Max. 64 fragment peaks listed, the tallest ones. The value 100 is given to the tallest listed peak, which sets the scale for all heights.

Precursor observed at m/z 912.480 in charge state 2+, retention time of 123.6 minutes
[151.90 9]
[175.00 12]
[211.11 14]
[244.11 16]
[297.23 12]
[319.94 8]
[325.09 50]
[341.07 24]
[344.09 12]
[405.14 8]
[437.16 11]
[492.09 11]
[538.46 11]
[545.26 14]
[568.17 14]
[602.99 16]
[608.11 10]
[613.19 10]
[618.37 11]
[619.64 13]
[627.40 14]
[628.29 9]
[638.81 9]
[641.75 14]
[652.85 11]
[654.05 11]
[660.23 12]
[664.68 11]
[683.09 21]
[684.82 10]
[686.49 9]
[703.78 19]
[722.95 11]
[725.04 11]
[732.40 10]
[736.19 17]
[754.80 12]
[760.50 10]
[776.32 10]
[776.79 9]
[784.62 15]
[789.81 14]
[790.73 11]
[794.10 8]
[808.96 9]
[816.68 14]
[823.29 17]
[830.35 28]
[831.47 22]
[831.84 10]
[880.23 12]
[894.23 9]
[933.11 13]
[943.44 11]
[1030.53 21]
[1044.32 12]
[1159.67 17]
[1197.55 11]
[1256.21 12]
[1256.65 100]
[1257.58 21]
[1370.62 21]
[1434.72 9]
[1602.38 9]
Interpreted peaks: y1 (175.00); y5 (545.26); y6 (660.23); y8 (830.35); y9 (943.44); y10 (1030.53); y11 (1159.67); y12 (1256.65); y13 (1370.62); b2 (244.11); b3 (341.07); b5 (568.17); b4-NH3 (437.16); b7-H2O (776.32); y12 iso1 (1257.58)
Potential peptides: {"NEPLNPESLGIDTLGVR": "99%"}
Elemental formula: C78H130N22O28
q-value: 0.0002
Protein: O-succinylhomoserine sulfhydrylase (metB, Q0K8I3)
Organism: Cupriavidus necator
Measured neutral mass: 1822.945 Da

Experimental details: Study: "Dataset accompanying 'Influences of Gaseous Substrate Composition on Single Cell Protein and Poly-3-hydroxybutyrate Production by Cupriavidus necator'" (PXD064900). The sample was taken from Cupriavidus necator H16. Sample details: strain: H16 (ATCC 17699); material: cell pellet; medium: defined minimal medium DSM 55 modified. Digest: trypsin. The instrument used was Orbitrap Fusion Lumos. Fragment tolerance: 0.5 m/z.